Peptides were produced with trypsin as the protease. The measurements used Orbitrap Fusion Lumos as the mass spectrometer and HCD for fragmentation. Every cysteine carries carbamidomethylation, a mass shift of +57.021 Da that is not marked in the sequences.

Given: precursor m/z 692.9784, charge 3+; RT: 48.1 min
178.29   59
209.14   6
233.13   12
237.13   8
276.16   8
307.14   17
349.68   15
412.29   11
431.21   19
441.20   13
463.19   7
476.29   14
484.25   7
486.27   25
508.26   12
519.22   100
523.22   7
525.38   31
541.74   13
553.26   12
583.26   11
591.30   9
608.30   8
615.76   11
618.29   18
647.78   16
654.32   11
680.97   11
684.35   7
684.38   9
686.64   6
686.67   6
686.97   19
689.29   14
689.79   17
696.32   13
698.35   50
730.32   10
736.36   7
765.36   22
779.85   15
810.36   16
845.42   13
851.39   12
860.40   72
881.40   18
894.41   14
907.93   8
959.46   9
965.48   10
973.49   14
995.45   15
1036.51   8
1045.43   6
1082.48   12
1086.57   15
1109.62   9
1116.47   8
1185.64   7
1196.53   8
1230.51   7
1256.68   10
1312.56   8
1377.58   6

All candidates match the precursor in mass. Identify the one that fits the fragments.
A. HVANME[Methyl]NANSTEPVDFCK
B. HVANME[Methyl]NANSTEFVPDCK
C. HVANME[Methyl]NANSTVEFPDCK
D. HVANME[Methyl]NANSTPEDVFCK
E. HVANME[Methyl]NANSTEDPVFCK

(B)

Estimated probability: 90%
Fragment matches: a(2) (209.14) | b(2) (237.13) | y(2) (307.14) | b(8)^2 (441.20) | y(4) (519.22) | b(10)^2 (541.74) | b(5) (553.26) | b(11)-H2O^2 (583.26) | y(5) (618.29) | b(12)-H2O^2 (647.78) | precursor-H2O^3 (686.97) | b(6) (696.32) | b(13)^2 (730.32) | y(6) (765.36) | b(14)^2 (779.85) | b(7) (810.36) | b(8) (881.40) | y(7) (894.41) | b(9) (995.45) | y(10) (1196.53) | b(12) (1312.56)